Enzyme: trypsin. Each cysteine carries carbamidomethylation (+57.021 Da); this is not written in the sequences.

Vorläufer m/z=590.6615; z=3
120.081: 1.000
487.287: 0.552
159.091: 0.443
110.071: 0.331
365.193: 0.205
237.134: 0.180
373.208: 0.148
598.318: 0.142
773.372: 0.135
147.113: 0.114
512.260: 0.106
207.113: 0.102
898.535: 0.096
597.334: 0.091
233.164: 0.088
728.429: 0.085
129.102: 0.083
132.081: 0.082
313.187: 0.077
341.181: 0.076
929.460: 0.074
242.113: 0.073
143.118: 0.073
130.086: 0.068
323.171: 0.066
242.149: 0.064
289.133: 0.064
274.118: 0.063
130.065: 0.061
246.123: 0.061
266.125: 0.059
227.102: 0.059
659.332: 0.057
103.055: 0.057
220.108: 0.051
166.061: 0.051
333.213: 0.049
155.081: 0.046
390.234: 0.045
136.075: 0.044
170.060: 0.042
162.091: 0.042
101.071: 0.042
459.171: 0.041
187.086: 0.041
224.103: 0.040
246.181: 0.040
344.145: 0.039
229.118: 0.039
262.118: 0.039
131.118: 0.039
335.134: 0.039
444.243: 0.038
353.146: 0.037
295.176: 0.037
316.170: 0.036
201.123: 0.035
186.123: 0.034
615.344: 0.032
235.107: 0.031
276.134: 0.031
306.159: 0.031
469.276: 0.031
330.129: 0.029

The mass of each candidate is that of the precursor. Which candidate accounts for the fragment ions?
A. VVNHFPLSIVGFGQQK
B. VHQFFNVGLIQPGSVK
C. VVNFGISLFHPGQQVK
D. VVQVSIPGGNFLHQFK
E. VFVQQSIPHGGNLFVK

Candidate B. b and y ions matched to peaks: 2 for A, 14 for B, 3 for C, 1 for D and 2 for E.

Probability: 0.99
Annotation:
147.113 → y1
246.181 → y2
333.213 → y3
390.234 → y4
487.287 → y5
615.344 → y6
728.429 → y7
898.535 → y9
237.134 → b2
365.193 → b3
512.260 → b4
659.332 → b5
773.372 → b6
929.460 → b8
129.102 → y1-18
130.086 → y1-17
373.208 → y4-17
469.276 → y5-18
597.334 → y6-18
598.318 → y6-17
155.081 → int(PG)
224.103 → int(PGS-18)
242.113 → int(PGS)
242.149 → int(IQ)
262.118 → int(FN)
266.125 → int(HQ)
276.134 → int(QF)
341.181 → int(PGSV)
101.071 → imm Q
110.071 → imm H
120.081 → imm F